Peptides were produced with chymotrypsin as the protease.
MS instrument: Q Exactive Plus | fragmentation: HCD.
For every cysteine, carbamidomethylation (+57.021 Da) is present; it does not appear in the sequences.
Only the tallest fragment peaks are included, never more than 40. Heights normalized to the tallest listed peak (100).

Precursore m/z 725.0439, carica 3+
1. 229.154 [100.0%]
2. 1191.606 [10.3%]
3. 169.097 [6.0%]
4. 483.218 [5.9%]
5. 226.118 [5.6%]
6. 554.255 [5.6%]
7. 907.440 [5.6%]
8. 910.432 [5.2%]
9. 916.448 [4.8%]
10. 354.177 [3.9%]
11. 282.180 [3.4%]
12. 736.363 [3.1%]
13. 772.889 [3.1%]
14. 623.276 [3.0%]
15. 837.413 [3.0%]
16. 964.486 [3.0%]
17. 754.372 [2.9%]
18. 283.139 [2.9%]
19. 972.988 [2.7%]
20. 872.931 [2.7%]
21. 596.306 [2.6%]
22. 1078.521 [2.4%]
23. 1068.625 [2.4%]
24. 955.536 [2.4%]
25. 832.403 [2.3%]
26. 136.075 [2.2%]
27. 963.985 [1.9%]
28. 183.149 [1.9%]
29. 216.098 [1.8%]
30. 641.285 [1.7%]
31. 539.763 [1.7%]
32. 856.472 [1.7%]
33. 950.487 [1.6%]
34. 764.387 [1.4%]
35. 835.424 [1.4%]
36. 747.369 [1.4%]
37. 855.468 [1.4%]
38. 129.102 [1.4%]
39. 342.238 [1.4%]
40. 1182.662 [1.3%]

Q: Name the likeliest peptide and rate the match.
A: {"KKMTEEYPALPQGAEASLPL": "99%"}

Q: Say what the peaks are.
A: 129.10 b2++, 136.08 imm(Y), 169.10 internal PA, 226.12 internal PQ, 229.15 y2, 282.18 internal PAL, 283.14 internal PQG, 342.24 y3, 354.18 internal PQGA, 483.22 internal PQGAE, 539.76 b9++, 554.26 internal PQGAEA, 596.31 b10++, 747.37 b6, 772.89 b14++, 837.41 b15++, 872.93 b16++, 907.44 b17-H2O++, 910.43 b7, 916.45 b17++, 963.99 b18-H2O++, 964.49 b18-H2O++ isotope, 972.99 b18++, 1078.52 b9, 1191.61 b10

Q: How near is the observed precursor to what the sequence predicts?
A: Error in ppm: -1.7 (calculated m/z 725.0452).

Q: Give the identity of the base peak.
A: The annotation at m/z 229.154 is y2, which stands for the last 2 residues (PL), charge 1+.